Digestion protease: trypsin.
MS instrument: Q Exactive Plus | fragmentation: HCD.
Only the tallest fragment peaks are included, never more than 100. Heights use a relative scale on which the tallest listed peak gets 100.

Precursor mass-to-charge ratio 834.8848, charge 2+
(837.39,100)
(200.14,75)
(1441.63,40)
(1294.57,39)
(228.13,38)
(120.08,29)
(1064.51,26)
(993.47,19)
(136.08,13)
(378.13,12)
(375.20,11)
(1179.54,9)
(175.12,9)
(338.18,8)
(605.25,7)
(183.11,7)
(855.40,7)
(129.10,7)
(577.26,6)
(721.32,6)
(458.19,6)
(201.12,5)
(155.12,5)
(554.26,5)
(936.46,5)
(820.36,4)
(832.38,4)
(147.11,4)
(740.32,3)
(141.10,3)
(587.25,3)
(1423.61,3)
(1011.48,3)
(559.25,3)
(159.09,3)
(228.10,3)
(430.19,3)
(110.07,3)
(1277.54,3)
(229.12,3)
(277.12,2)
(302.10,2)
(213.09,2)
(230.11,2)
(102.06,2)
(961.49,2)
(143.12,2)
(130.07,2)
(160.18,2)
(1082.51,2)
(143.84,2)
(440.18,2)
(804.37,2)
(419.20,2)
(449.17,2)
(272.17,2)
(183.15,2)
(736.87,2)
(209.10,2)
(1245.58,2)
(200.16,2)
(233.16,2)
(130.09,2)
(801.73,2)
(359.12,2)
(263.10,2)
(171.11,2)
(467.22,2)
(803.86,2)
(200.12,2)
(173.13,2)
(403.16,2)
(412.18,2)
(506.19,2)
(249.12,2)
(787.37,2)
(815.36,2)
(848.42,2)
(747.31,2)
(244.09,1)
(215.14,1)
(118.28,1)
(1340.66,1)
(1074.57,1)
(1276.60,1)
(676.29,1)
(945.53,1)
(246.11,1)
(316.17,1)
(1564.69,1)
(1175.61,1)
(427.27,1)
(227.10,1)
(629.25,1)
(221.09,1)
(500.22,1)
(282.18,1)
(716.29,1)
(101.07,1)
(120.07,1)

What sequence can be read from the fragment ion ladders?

The uncharged mass of the precursor at m/z 834.8848 (2+) is 1667.755 Da.

Here is the y series, read from the C-terminus and starting from water plus a proton (19.018):
y1 175.12: +156.10 = R
y2 338.18: +163.06 = Y
y3 467.22: +129.04 = E
y4 554.26: +87.04 = S
y6 837.39: +283.13 = a gap (could be P + W, in either order)
y7 936.46: +99.07 = V
y8 993.47: +57.01 = G
y9 1064.51: +71.04 = A
y10 1179.54: +115.03 = D
y11 1294.57: +115.03 = possibly D
y12 1441.63: +147.06 = F
What is left from the last y ion to MH+: 227.13 = a gap (could be A + R, or L/I + N, or Q + V, in either order)

b ladder from the N-terminus, baseline proton = 1.007:
b2 228.13: +227.12 = a gap (could be A + R, or L/I + N, or Q + V, in either order)
b3 375.20: +147.07 = F
b5 605.25: +230.05 = possibly D + D
b6 676.29: +71.04 = A
b? 832.38: +156.09 = a gap (could be R, or G + V, in either order)

Partial sequence: <227.12>F<115.03>DAGV<283.13>SEYR.

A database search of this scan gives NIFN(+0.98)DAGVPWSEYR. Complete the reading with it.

227.12: NI, 227.127 by calculation
115.03: N(+0.98), 115.027 by calculation
283.13: PW, 283.132 by calculation
Its calculated mass is 1667.758 Da, and the precursor gives 1667.755.

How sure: 99%
Assignments:
102.06 immonium E
120.08 immonium F
136.08 immonium Y
159.09 immonium W
175.12 y1
200.14 a2
228.13 b2
244.09 DAG internal
263.10 FN(+0.98) internal
302.10 N(+0.98)DA internal
338.18 y2
359.12 N(+0.98)DAG internal
375.20 b3
378.13 FN(+0.98)D internal
403.16 WSE internal
449.17 FN(+0.98)DA internal
467.22 y3
554.26 y4
577.26 a5
587.25 b5-H2O
605.25 b5
676.29 b6
716.29 b7-NH3
721.32 y12++
815.36 b8-NH3
820.36 y6-NH3
832.38 b8
837.39 y6
936.46 y7
993.47 y8
1064.51 y9
1179.54 y10
1277.54 y11-NH3
1294.57 y11
1423.61 y12-H2O
1441.63 y12